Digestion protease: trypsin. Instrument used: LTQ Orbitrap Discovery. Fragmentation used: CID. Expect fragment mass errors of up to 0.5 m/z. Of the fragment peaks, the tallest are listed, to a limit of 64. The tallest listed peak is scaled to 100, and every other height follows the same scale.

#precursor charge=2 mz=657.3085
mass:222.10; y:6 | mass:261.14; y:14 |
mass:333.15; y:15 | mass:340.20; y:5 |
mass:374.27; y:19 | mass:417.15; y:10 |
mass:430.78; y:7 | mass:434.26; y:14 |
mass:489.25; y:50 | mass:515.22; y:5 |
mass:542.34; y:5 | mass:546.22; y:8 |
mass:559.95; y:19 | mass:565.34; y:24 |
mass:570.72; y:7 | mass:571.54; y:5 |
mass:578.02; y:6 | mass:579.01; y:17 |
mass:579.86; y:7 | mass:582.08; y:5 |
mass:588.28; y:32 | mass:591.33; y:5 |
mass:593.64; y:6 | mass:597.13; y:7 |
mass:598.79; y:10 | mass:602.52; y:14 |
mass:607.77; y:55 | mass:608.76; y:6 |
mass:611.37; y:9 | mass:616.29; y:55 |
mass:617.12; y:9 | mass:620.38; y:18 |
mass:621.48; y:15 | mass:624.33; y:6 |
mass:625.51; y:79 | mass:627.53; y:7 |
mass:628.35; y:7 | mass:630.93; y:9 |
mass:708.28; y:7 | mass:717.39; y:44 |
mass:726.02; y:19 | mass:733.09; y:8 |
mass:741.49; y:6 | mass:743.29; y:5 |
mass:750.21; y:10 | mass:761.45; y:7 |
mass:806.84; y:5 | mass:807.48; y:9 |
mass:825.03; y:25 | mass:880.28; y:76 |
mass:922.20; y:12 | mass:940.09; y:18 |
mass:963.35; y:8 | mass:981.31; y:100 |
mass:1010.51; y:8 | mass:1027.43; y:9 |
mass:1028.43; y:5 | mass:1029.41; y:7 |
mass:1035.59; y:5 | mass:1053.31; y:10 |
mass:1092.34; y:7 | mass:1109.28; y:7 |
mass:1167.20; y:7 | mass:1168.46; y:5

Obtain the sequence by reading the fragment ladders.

The precursor at m/z 657.3085 with charge 2+ has a neutral mass of 1312.602 Da.

y series, read from the C-terminus, beginning at water plus a proton (19.018):
y2 261.14: +242.12 = possibly E + L/I, or K/Q + N
y3 374.27: +113.13 = L/I
y4 489.25: +114.98 = D
y5 588.28: +99.03 = V
y6 717.39: +129.11 = E
y7 880.28: +162.89 = Y
y8 981.31: +101.03 = T
Intact peptide (MH+) less the final y ion: 332.30 = a stretch that the mass alone does not identify

b series, N-terminal residue first, counted from a proton (1.007):
b 333.15: +332.14 = a stretch that the mass alone does not identify
b 434.26: +101.11 = T
b 597.13: +162.87 = Y
b 726.02: +128.89 = E
b 940.09: +214.07 = possibly D + V, or L/I + T
b 1053.31: +113.22 = L/I
Subtracting water and the last b ion from MH+: 242.29 = possibly E + L/I, or K/Q + N

Sequence with mass gaps: <gap 332.14>TYEVDL<gap 242.12>. Leu and Ile weigh the same, so both are written L.

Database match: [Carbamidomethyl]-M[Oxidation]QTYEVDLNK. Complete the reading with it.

332.14: [Carbamidomethyl]-M[Oxidation]Q, 332.115 by calculation
242.12: NK, 242.138 by calculation
Calculated mass 1312.597 Da; observed 1312.602 Da.

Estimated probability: 0.90
Marked peaks: 261.14 is y2, 333.15 is b2, 374.27 is y3, 417.15 is b3-NH3, 434.26 is b3, 489.25 is y4, 546.22 is y9-H2O^2, 579.01 is b4-H2O, 579.86 is b4-H2O M+1, 588.28 is y5, 597.13 is b4, 708.28 is b5-H2O, 717.39 is y6, 726.02 is b5, 807.48 is b6-H2O, 880.28 is y7, 922.20 is b7-H2O, 940.09 is b7, 963.35 is y8-H2O, 981.31 is y8, 1035.59 is b8-H2O, 1053.31 is b8